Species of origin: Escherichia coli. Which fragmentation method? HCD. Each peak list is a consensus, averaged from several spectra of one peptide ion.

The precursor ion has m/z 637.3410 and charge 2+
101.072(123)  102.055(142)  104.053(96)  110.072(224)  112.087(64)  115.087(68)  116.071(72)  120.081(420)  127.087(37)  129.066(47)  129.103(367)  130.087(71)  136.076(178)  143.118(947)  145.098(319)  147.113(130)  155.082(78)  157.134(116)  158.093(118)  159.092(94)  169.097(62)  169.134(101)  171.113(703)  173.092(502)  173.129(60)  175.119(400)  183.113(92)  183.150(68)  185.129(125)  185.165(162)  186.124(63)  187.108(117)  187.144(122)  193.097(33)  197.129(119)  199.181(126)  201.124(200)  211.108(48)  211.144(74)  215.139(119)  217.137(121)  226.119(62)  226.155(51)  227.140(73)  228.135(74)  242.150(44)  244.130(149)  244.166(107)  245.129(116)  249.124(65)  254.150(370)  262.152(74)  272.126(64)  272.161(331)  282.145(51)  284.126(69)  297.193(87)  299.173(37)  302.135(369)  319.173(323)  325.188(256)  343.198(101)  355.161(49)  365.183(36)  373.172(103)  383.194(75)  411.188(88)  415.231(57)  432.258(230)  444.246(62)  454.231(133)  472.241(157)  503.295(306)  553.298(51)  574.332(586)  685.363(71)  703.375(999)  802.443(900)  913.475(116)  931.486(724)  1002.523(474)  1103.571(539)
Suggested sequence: AVTAEVEAALGSR (99%)
Molecular formula: C53H92N16O20
Explained intensity: 72%
Backbone bonds with an ion: 11 of 12
Residues whose order the peaks leave open: A1-V2
Peak labels: y1 (175.119) | y2 (262.152) | y3 (319.173) | y4 (432.258) | y5 (503.295) | y6 (574.332) | y7 (703.375) | y8 (802.443) | y9 (931.486) | y10 (1002.523) | y11 (1103.571) | b2 (171.113) | b3 (272.161) | b4 (343.198) | b5 (472.241) | y1-NH3 (158.093) | y4-NH3 (415.231) | y7-H2O (685.363) | y9-H2O (913.475) | b3-H2O (254.150) | b4-H2O (325.188) | b5-H2O (454.231) | b6-H2O (553.298) | a2 (143.118) | a3 (244.166) | a5 (444.246) | internal-TA-CO (145.098) | internal-TA-H2O (155.082) | internal-AL-CO (157.134) | internal-TA (173.092) | internal-VT-CO (173.129) | internal-VT-H2O (183.113) | internal-AL (185.129) | internal-VT (201.124) | internal-ALG (242.150) | internal-EAA (272.126) | internal-TAE-H2O (284.126) | internal-TAE (302.135) | Imm-E (102.055) | Imm-R-NH3 (112.087)